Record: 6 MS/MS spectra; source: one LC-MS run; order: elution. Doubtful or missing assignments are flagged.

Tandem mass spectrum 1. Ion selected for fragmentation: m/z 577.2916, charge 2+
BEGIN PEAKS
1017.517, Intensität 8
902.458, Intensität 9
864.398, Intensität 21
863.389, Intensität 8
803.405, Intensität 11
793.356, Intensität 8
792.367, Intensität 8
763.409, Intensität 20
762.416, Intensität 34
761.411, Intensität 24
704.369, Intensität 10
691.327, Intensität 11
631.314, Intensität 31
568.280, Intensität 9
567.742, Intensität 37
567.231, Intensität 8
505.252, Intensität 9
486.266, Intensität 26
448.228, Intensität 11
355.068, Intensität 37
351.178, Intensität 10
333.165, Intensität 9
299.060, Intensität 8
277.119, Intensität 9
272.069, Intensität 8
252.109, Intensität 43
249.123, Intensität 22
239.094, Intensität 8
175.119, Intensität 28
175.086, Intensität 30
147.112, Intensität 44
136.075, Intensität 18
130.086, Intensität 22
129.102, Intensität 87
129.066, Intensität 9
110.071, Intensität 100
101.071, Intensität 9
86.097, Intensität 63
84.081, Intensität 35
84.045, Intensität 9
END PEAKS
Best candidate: HNVATPANW[Oxidation]K
Posterior probability: 0.35
Could also be: n/a
Explained peaks: 84.081 = Imm-K-17, 110.071 = Imm-H, 129.102 = y1-18, 130.086 = y1-17, 147.112 = y1, 252.109 = b2, 333.165 = b3-18, 351.178 = b3, 505.252 = b5-18, 568.280 = p-18^2, 631.314 = y5, 803.405 = y7, 902.458 = y8

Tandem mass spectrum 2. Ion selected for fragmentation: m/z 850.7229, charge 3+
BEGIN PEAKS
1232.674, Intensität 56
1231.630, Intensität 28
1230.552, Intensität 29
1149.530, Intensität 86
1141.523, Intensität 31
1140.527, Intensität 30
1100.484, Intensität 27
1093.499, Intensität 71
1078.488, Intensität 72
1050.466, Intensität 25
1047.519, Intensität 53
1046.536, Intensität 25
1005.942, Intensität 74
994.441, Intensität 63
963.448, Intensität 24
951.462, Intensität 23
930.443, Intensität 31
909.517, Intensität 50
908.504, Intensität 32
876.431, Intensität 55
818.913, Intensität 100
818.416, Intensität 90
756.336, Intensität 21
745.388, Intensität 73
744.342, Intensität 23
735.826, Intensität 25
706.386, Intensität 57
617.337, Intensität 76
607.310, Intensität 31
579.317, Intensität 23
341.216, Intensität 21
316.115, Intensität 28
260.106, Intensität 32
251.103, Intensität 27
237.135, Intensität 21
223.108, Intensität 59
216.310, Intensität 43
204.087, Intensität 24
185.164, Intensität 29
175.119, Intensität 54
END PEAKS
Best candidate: VC[Carbamidomethyl]WVGHNSSIC[Carbamidomethyl]VADSMQGNAVTR isolated at M+2
Posterior probability: 0.90
Could also be: n/a
Modifications: carbamidomethylation on C2 and carbamidomethylation on C11 | Molecular formula: C104H166N34O35S3 | Calculated monoisotopic mass: 2547.1417 Da | Explained intensity: 31% | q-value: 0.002 | Protein's organism: Nasonia vitripennis | Residues the ladder does not order: V1-C2, W3-I10, C11-V12, D14-S15, G18-T22
Explained peaks: 175.119 = y1, 260.106 = b2, 617.337 = y6, 735.826 = b13^2, 745.388 = y7, 876.431 = y8, 1078.488 = y10, 1140.527 = b10, 1141.523 = b10 M+1, 1149.530 = y11

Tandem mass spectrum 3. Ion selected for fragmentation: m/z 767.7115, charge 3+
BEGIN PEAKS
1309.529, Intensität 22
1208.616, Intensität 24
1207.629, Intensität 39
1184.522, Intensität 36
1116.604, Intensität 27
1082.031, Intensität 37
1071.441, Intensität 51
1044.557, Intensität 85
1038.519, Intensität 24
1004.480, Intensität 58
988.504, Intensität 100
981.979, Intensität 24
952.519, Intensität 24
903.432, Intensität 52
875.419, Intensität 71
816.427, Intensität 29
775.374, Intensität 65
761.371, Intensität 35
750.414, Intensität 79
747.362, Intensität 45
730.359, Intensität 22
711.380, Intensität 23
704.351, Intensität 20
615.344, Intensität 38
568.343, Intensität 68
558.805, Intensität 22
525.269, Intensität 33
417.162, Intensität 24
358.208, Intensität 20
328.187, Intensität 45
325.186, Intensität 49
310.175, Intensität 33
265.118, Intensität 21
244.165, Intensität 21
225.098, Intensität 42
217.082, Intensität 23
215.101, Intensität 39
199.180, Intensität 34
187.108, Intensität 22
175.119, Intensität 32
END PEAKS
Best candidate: HSLC[Carbamidomethyl]TEIDDLKLQNSELER isolated at M+1
Posterior probability: 0.99
Could also be: n/a
Modifications: carbamidomethylation on C4 | Molecular formula: C95H158N28O36S | Calculated monoisotopic mass: 2299.1114 Da | Explained intensity: 40% | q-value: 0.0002 | Protein's organism: Nasonia vitripennis | Residues the ladder does not order: C4-D9, N14-E18
Explained peaks: 175.119 = y1, 217.082 = internal SE, 225.098 = b2, 558.805 = y9^2, 615.344 = y10^2, 704.351 = b12-18^2, 747.362 = y6, 761.371 = p-18^3, 875.419 = y7, 981.979 = y16^2, 988.504 = y8, 1038.519 = y17^2, 1071.441 = b9, 1082.031 = y18^2, 1116.604 = y9, 1184.522 = b10

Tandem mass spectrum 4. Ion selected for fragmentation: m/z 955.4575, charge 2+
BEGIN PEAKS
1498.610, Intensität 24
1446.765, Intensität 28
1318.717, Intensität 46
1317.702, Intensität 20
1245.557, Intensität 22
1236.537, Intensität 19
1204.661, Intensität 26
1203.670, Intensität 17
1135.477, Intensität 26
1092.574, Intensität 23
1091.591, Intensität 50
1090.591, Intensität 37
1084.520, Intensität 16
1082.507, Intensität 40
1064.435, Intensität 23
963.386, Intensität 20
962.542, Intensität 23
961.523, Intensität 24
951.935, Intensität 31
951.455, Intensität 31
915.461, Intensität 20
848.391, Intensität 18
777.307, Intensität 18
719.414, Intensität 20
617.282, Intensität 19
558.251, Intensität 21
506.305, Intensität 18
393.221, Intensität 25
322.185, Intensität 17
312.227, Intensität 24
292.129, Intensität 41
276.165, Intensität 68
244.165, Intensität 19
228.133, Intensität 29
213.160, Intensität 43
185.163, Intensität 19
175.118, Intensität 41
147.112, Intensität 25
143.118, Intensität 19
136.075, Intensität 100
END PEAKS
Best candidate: LVVVDFTATWC[Carbamidomethyl]GPC[Carbamidomethyl]QR isolated at M+1
Posterior probability: 0.99
Could also be: n/a
Modifications: carbamidomethylation on C11 and carbamidomethylation on C14 | Molecular formula: C84H129N23O24S2 | Calculated monoisotopic mass: 1907.9022 Da | Explained intensity: 24% | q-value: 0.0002 | Protein's organism: Nasonia vitripennis | Residues the ladder does not order: L1-V2, D5-F6, G12-Q15
Explained peaks: 175.118 = y1, 185.163 = a2, 213.160 = b2, 312.227 = b3, 617.282 = y5, 777.307 = y6, 963.386 = y7, 1064.435 = y8, 1135.477 = y9, 1236.537 = y10, 1498.610 = y12

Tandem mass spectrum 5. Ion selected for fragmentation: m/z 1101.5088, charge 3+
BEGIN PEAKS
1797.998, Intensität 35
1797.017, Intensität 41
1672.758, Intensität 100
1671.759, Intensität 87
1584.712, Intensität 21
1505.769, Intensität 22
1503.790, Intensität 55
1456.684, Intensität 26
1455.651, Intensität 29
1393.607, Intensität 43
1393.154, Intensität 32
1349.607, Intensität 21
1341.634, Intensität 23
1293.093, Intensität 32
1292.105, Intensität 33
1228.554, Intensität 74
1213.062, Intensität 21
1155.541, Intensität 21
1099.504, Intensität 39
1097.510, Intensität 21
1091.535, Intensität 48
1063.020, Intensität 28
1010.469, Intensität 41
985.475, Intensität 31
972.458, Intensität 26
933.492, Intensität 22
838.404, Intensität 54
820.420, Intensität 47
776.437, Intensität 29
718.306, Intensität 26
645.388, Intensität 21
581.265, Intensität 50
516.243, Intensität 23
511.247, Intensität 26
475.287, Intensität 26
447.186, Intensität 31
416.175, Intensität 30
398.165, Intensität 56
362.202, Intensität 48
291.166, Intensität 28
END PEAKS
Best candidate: VGDPFSDGTDQGPQIDQDM[Oxidation]YDKVMGLIASGK isolated at M+2
Posterior probability: 0.80
Could also be: VGDPFSDGTDQGPQIDQDMYDKVM[Oxidation]GLIASGK isolated at M+2, probability 0.10
Protein's organism: Nasonia vitripennis
Explained peaks (first sequence): 291.166 = y3, 362.202 = y4, 398.165 = internal DQGP, 447.186 = internal DPFS, 475.287 = y5, 516.243 = b5, 645.388 = y7, 718.306 = b7, 776.437 = y8, 1010.469 = y28^3, 1063.020 = y19^2, 1091.535 = y20^2, 1155.541 = y21^2, 1213.062 = y22^2, 1292.105 = y24^2, 1349.607 = y25^2, 1393.154 = y26^2

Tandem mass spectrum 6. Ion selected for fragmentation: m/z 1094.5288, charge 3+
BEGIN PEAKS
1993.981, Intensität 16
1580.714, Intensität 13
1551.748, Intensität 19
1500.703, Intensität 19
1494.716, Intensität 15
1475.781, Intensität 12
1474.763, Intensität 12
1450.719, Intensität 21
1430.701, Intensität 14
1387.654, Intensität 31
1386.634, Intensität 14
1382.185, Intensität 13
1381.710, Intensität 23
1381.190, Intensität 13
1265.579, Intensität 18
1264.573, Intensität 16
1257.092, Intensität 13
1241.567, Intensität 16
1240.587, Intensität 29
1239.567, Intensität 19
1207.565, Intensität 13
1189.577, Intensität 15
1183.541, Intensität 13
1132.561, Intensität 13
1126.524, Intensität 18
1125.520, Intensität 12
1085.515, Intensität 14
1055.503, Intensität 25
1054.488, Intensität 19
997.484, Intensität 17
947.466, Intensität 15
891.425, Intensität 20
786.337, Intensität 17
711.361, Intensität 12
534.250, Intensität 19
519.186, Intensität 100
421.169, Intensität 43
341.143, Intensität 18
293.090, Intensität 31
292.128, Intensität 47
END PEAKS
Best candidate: YQELYASFLGDPTDKTPAVHLFGPLPENC[Carbamidomethyl] isolated at M+2
Posterior probability: 0.90
Could also be: n/a
Modifications: carbamidomethylation on C29 | Molecular formula: C150H219N35O46S | Calculated monoisotopic mass: 3278.5594 Da | Explained intensity: 47% | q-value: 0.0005 | Protein's organism: Nasonia vitripennis | Residues the ladder does not order: Y1-Q2, Y5-G10, D11-K15, P17-V19, H20-F22, G23-L25, P26-E27, N28-C29
Explained peaks: 292.128 = b2, 293.090 = y2, 341.143 = internal PEN, 421.169 = b3, 519.186 = y4, 534.250 = b4, 786.337 = y7, 1054.488 = y19^2, 1183.541 = y10, 1265.579 = y11-17, 1381.190 = b25^2, 1450.719 = y13, 1494.716 = y27^2, 1551.748 = y14

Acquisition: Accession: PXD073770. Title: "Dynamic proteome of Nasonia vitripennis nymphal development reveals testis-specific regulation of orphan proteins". The biological material was derived from Nasonia vitripennis. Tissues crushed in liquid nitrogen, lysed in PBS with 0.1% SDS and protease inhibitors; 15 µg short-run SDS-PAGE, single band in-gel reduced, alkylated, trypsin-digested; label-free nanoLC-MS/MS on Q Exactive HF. Protease: trypsin. Spectra from Q Exactive HF.